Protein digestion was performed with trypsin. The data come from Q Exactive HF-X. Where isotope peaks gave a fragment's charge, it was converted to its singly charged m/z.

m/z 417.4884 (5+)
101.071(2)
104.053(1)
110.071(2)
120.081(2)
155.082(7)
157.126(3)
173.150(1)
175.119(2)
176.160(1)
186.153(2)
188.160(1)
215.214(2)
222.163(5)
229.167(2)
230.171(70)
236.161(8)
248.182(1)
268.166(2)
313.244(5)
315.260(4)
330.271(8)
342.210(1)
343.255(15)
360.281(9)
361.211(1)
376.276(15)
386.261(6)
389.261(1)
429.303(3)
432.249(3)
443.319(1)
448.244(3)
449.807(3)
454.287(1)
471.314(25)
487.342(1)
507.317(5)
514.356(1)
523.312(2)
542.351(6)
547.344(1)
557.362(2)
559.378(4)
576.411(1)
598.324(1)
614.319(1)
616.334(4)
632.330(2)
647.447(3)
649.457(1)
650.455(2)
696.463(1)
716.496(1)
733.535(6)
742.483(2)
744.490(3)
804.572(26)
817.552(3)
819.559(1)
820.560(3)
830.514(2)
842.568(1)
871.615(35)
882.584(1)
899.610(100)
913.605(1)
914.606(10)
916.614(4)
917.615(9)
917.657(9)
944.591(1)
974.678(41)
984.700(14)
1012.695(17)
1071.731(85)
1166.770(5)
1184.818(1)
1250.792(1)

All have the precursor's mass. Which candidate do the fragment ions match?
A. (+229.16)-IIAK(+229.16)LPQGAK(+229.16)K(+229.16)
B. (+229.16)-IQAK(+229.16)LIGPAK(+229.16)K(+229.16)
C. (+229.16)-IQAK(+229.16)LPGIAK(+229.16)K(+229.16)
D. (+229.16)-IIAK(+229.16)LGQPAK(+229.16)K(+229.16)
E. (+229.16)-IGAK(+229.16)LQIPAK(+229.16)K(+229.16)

C, (+229.16)-IQAK(+229.16)LPGIAK(+229.16)K(+229.16).

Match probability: 99%
Interpreted peaks: {"899.610": "b4", "1071.731": "y6", "230.171": "intact tag", "974.678": "y5", "871.615": "a4", "804.572": "y3", "471.314": "b2", "1012.695": "b5", "376.276": "y1", "343.255": "b1", "984.700": "a5", "917.657": "y4", "155.082": "PG internal", "542.351": "b3", "733.535": "y2", "1166.770": "b7", "315.260": "a1", "429.303": "AK(+229.16) internal", "101.071": "imm. Q", "557.362": "QAK(+229.16) internal", "268.166": "LPG internal", "696.463": "PGIAK(+229.16) internal", "454.287": "b2-NH3", "882.584": "b4-NH3", "1184.818": "y7", "514.356": "a3", "443.319": "a2"}